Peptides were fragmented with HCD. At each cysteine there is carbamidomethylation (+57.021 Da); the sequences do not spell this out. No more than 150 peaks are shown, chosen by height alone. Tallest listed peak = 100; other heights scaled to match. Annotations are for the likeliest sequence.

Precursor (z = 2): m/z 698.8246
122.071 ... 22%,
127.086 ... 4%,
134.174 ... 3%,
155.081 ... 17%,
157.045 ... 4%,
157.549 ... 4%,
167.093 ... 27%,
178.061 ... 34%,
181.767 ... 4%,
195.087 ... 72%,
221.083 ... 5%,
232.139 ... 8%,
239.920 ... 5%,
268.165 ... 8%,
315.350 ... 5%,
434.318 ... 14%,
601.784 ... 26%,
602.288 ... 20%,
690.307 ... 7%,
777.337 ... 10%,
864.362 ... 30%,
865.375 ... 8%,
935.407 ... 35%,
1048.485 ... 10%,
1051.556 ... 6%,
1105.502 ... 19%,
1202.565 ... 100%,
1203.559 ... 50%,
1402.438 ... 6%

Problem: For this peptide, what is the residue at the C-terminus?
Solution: R = arginine.

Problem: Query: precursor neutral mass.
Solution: 1395.635 Da, found by subtracting 1.00728 from the m/z and multiplying the difference by 2.

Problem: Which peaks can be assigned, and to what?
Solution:
* 127.086 = PG-CO internal
* 155.081 = PG internal
* 167.093 = a2
* 195.087 = b2
* 232.139 = y2
* 268.165 = PGL internal
* 601.784 = y12++
* 602.288 = y12++ M+1
* 690.307 = y6
* 777.337 = y7
* 864.362 = y8
* 935.407 = y9
* 1048.485 = y10
* 1105.502 = y11
* 1202.565 = y12
* 1203.559 = y12 M+1

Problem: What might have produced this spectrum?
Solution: GHPGLASSEEAEGR
Conf.: high

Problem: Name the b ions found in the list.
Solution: b2.